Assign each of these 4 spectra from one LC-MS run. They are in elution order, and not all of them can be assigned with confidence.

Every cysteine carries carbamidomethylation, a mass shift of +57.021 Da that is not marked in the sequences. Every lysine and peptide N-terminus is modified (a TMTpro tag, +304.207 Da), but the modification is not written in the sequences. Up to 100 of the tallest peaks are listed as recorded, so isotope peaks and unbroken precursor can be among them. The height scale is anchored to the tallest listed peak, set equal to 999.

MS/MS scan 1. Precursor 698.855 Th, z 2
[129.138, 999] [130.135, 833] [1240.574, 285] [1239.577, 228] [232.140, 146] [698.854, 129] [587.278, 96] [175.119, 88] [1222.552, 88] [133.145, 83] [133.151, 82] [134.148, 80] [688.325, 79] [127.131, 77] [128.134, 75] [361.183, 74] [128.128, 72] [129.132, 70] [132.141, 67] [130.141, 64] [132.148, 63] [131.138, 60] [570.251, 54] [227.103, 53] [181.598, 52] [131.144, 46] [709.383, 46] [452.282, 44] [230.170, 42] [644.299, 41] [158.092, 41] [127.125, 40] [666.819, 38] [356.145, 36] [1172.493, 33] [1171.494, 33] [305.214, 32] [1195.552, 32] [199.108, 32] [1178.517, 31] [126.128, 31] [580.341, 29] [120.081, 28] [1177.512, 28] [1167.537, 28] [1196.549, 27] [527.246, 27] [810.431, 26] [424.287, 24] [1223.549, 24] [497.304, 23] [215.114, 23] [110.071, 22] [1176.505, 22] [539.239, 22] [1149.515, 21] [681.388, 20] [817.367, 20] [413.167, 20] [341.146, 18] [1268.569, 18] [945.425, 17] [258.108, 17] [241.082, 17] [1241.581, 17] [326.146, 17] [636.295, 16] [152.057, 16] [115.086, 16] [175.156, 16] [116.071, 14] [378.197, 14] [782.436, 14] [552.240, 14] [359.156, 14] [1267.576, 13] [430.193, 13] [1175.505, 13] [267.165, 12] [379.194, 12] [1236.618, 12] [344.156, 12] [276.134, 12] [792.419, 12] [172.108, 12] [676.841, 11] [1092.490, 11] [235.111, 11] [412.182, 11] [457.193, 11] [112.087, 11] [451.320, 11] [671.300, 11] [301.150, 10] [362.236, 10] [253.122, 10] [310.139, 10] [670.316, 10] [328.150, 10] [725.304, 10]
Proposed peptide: FQETPEEGR
Confidence: 0.75
Other contenders: none in contention
Precursor neutral mass: 1395.695 Da
Peak labels:
m/z 175.119: y1
m/z 232.140: y2
m/z 361.183: y3
m/z 587.278: y5
m/z 688.325: y6
m/z 817.367: y7
m/z 945.425: y8
m/z 452.282: b1
m/z 580.341: b2
m/z 709.383: b3
m/z 810.431: b4
m/z 158.092: y1-NH3
m/z 215.114: y2-NH3
m/z 344.156: y3-NH3
m/z 570.251: y5-NH3
m/z 670.316: y6-H2O
m/z 671.300: y6-NH3
m/z 792.419: b4-H2O
m/z 424.287: a1
m/z 681.388: a3
m/z 782.436: a4
m/z 698.854: p++
m/z 310.139: internal ETP-H2O
m/z 328.150: internal ETP
m/z 341.146: internal QET-H2O
m/z 356.145: internal PEE
m/z 359.156: internal QET
m/z 413.167: internal PEEG
m/z 457.193: internal ETPE
m/z 112.087: imm R-NH3
m/z 120.081: imm F
m/z 305.214: whole tag
m/z 126.128: reporter
m/z 127.125: reporter
m/z 127.131: reporter
m/z 128.128: reporter
m/z 128.134: reporter
m/z 129.132: reporter
m/z 129.138: reporter
m/z 130.135: reporter
m/z 130.141: reporter
m/z 131.138: reporter
m/z 131.144: reporter
m/z 132.141: reporter
m/z 132.148: reporter
m/z 133.145: reporter
m/z 133.151: reporter
m/z 134.148: reporter

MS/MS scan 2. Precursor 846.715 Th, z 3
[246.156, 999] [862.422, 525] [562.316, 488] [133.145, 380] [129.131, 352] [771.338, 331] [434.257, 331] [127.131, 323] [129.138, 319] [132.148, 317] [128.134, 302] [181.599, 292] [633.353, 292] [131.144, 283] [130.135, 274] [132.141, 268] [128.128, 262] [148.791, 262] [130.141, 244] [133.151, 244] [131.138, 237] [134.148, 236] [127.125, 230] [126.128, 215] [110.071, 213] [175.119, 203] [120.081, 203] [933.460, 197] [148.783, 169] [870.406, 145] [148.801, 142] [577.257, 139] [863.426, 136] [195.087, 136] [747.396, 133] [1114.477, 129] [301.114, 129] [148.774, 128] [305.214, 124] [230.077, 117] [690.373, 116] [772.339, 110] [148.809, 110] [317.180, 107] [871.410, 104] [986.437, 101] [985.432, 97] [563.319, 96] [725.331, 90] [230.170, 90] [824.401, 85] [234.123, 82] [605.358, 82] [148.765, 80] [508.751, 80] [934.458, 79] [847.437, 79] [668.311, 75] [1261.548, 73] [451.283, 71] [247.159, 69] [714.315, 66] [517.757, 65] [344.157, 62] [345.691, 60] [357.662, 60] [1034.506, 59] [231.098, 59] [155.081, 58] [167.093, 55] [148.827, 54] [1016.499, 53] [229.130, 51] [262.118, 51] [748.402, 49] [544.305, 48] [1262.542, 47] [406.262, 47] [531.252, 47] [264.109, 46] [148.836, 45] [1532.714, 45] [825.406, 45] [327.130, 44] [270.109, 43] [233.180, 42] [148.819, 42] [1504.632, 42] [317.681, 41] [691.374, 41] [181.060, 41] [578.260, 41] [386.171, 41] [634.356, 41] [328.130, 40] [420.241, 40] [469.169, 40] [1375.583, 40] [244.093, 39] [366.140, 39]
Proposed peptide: EQAGGDATENFEDVGHS(fo)TDAR
Confidence: 0.55
Other contenders: EQAGGDATENFEDVGHST(fo)DAR, 0.35
Precursor neutral mass: 2537.123 Da
Peak labels, taking the likeliest candidate:
m/z 175.119: y1
m/z 246.156: y2
m/z 577.257: y5
m/z 714.315: y6
m/z 357.662: y6++
m/z 771.338: y7
m/z 386.171: y7++
m/z 870.406: y8
m/z 985.432: y9
m/z 1114.477: y10
m/z 1261.548: y11
m/z 1375.583: y12
m/z 1504.632: y13
m/z 434.257: b1
m/z 562.316: b2
m/z 633.353: b3
m/z 690.373: b4
m/z 747.396: b5
m/z 862.422: b6
m/z 933.460: b7
m/z 1034.506: b8
m/z 229.130: y2-NH3
m/z 344.157: y3-NH3
m/z 544.305: b2-H2O
m/z 1016.499: b8-H2O
m/z 406.262: a1
m/z 605.358: a3
m/z 167.093: internal GH-CO
m/z 195.087: internal GH
m/z 230.077: internal GGD
m/z 231.098: internal TE
m/z 234.123: internal NF-CO
m/z 244.093: internal EN
m/z 262.118: internal NF
m/z 301.114: internal AGGD
m/z 469.169: internal HS(fo)TD
m/z 110.071: imm H
m/z 120.081: imm F
m/z 305.214: whole tag
m/z 126.128: reporter
m/z 127.125: reporter
m/z 127.131: reporter
m/z 128.128: reporter
m/z 128.134: reporter
m/z 129.131: reporter
m/z 129.138: reporter
m/z 130.135: reporter
m/z 130.141: reporter
m/z 131.138: reporter
m/z 131.144: reporter
m/z 132.141: reporter
m/z 132.148: reporter
m/z 133.145: reporter
m/z 133.151: reporter
m/z 134.148: reporter
m/z 247.159: y2 isotope
m/z 563.319: b2 isotope
m/z 578.260: y5 isotope
m/z 634.356: b3 isotope
m/z 691.374: b4 isotope
m/z 748.402: b5 isotope
m/z 772.339: y7 isotope
m/z 863.426: b6 isotope
m/z 871.410: y8 isotope
m/z 934.458: b7 isotope
m/z 986.437: y9 isotope
m/z 1262.542: y11 isotope

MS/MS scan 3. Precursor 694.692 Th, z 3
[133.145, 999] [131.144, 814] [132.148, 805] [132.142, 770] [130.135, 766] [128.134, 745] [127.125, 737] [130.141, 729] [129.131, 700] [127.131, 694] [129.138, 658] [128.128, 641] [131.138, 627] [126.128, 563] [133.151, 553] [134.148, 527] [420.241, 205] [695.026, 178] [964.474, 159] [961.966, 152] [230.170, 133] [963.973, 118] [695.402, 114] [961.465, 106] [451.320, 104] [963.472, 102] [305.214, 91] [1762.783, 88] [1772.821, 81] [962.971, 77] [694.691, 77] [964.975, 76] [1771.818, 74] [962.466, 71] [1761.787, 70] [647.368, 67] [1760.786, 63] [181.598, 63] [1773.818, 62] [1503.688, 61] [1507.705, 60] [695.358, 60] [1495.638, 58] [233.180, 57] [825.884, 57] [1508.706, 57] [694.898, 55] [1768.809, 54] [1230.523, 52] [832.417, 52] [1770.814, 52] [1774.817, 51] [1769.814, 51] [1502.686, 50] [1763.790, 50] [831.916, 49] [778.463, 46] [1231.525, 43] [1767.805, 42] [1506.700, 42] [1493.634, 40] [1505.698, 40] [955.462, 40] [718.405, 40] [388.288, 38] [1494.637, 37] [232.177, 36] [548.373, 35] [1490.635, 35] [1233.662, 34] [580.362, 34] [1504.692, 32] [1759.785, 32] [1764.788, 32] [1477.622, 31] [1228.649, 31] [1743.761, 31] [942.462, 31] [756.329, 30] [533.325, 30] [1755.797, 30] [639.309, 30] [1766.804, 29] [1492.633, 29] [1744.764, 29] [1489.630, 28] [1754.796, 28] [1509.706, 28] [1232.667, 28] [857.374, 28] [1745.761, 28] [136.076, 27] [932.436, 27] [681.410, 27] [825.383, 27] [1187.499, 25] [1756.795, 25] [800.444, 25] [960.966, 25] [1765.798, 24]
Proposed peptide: DINAYNGETPTEK plus a sodium ion in place of a proton (+21.982 Da), site not determined
Confidence: 0.90
Other contenders: none in contention
Precursor neutral mass: 2081.054 Da
Peak labels:
m/z 451.320: y1
m/z 580.362: y2
m/z 681.410: y3
m/z 778.463: y4
m/z 831.916: y12++
m/z 420.241: b1
m/z 533.325: b2
m/z 647.368: b3
m/z 718.405: b4
m/z 694.691: p+++
m/z 136.076: imm Y
m/z 305.214: whole tag
m/z 126.128: reporter
m/z 127.125: reporter
m/z 127.131: reporter
m/z 128.128: reporter
m/z 128.134: reporter
m/z 129.131: reporter
m/z 129.138: reporter
m/z 130.135: reporter
m/z 130.141: reporter
m/z 131.138: reporter
m/z 131.144: reporter
m/z 132.142: reporter
m/z 132.148: reporter
m/z 133.145: reporter
m/z 133.151: reporter
m/z 134.148: reporter
m/z 695.026: p+++ isotope
m/z 695.358: p+++ 2nd isotope
m/z 832.417: y12++ isotope

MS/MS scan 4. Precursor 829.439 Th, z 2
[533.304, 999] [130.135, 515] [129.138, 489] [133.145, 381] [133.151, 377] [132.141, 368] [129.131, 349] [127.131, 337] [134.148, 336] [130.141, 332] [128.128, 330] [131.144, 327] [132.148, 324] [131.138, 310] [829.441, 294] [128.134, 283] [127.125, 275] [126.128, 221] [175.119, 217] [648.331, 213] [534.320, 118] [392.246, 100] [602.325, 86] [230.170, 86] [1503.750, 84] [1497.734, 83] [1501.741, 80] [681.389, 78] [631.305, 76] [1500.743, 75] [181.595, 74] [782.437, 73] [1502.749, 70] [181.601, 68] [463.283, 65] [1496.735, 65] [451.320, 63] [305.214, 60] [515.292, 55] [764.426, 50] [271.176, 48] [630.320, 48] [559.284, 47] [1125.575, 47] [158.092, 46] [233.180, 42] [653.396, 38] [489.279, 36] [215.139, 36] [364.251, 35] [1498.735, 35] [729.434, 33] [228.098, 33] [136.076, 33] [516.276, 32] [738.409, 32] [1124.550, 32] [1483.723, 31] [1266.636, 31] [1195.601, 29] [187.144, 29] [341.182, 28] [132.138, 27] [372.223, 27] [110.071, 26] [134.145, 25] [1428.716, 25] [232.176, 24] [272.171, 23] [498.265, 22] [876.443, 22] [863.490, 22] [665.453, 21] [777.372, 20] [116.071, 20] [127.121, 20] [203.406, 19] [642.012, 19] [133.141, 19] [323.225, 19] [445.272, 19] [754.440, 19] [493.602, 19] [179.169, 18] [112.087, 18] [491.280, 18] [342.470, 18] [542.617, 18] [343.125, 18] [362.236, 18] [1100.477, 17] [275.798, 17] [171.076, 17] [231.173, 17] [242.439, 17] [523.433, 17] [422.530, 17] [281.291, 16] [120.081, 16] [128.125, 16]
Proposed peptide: SAAFTVEN(deam)GSTIR
Confidence: 0.99
Other contenders: none in contention
Elemental formula: C65[13C]7H117N17[15N]2O25
Explained intensity: 84%
Cleavages seen: 9 of 12
Precursor neutral mass: 1656.863 Da
Order not shown by the fragments: G9-I12
Peak labels:
m/z 175.119: y1
m/z 533.304: y5
m/z 648.331: y6
m/z 777.372: y7
m/z 876.443: y8
m/z 1124.550: y10
m/z 1195.601: y11
m/z 1266.636: y12
m/z 392.246: b1
m/z 463.283: b2
m/z 534.320: b3
m/z 681.389: b4
m/z 782.437: b5
m/z 1125.575: b8
m/z 158.092: y1-NH3
m/z 271.176: y2-NH3
m/z 372.223: y3-NH3
m/z 515.292: y5-H2O
m/z 516.276: y5-NH3
m/z 630.320: y6-H2O
m/z 631.305: y6-NH3
m/z 445.272: b2-H2O
m/z 764.426: b5-H2O
m/z 863.490: b6-H2O
m/z 364.251: a1
m/z 653.396: a4
m/z 754.440: a5
m/z 829.441: p++
m/z 187.144: internal TI-CO
m/z 215.139: internal TI
m/z 112.087: imm R-NH3
m/z 120.081: imm F
m/z 305.214: whole tag
m/z 126.128: reporter
m/z 127.121: reporter
m/z 127.125: reporter
m/z 127.131: reporter
m/z 128.125: reporter
m/z 128.128: reporter
m/z 128.134: reporter
m/z 129.131: reporter
m/z 129.138: reporter
m/z 130.135: reporter
m/z 130.141: reporter
m/z 131.138: reporter
m/z 131.144: reporter
m/z 132.138: reporter
m/z 132.141: reporter
m/z 132.148: reporter
m/z 133.141: reporter
m/z 133.145: reporter
m/z 133.151: reporter
m/z 134.145: reporter
m/z 134.148: reporter

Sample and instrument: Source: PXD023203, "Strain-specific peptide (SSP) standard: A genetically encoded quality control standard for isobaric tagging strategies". Sample origin: Mus musculus. A TMTpro 16-plex reference sample built from liver proteomes of eight genetically divergent mouse strains serves as a standard to measure reporter-ion interference, using peptides carrying strain-specific missense variants. The same mixed standard was injected in triplicate with three acquisition methods (high-resolution MS2, SPS-MS3, real-time-search MS3), each with and without FAIMS ion mobility. Recorded for this sample: material: liver; mixed channels: liver from 8 mouse strains (129S1/SvImJ, A/J, C57BL/6J, CAST/EiJ, NOD/ShiLtJ, NZO/HlLtJ, PWK/PhJ, WSB/EiJ). Enzymatic digestion was performed using trypsin. MS2 spectra: HCD, acquired on Orbitrap Eclipse.